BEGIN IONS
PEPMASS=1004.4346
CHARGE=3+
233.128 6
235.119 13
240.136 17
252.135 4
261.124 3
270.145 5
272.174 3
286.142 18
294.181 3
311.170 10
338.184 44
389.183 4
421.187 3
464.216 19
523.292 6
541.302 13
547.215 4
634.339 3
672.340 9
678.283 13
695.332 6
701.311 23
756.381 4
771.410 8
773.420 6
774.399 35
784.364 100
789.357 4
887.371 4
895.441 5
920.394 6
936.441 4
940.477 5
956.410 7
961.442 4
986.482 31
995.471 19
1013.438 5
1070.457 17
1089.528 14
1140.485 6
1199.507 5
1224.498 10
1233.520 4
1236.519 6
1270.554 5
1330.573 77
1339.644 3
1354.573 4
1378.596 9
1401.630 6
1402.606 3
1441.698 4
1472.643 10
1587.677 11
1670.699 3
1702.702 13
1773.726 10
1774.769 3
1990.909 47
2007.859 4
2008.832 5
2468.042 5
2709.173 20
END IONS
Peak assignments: 233.128 = int(PY-28), 235.119 = int(PH), 240.136 = int(PAA), 252.135 = int(TPA-18), 261.124 = int(PY), 270.145 = int(TPA), 286.142 = b3-18, 311.170 = int(PAAA), 338.184 = y2, 389.183 = int(APYG), 421.187 = int(DPHA), 547.215 = int(PYGGGD), 701.311 = y13^2, 784.364 = y6, 887.371 = y17^2, 956.410 = y8, 1013.438 = y9, 1070.457 = y10, 1199.507 = y23^2, 1233.520 = y11, 1270.554 = y25^2, 1330.573 = y12, 1354.573 = y27^2, 1401.630 = y13, 1472.643 = y14, 1587.677 = y15, 1702.702 = y16, 1773.726 = y17, 2007.859 = y19
Proposed sequence: TTTPAAASSTDPHAN(deam)DAAPYGGGDPYADYR
Match probability: 0.99
Not ruled out: nothing close
Molecular formula: C128H183N35O50; Theoretical neutral mass: 3010.2853 Da; Mass error: -1.1 ppm; Matched intensity: 56%; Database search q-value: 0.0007; Source protein: Probable allantoicase (alc, A0ABY3Z750); Organism: Streptomyces rimosus; Residues whose order the peaks leave open: P4-A5, S8-D11, P12-H13, G23-D24, P25-D28, Y29-R30

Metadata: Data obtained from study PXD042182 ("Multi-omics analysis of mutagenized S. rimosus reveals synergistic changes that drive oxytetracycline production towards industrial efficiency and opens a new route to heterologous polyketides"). organism=Streptomyces rimosus subsp. rimosus. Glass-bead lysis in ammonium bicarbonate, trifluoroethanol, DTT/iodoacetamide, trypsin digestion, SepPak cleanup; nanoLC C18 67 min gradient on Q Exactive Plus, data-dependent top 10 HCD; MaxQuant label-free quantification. Experimental condition: material: cells. The peptides come from proteins digested with trypsin. Peaks come from MaxQuant's processed lists, in which most multiply charged fragments are given as 1+.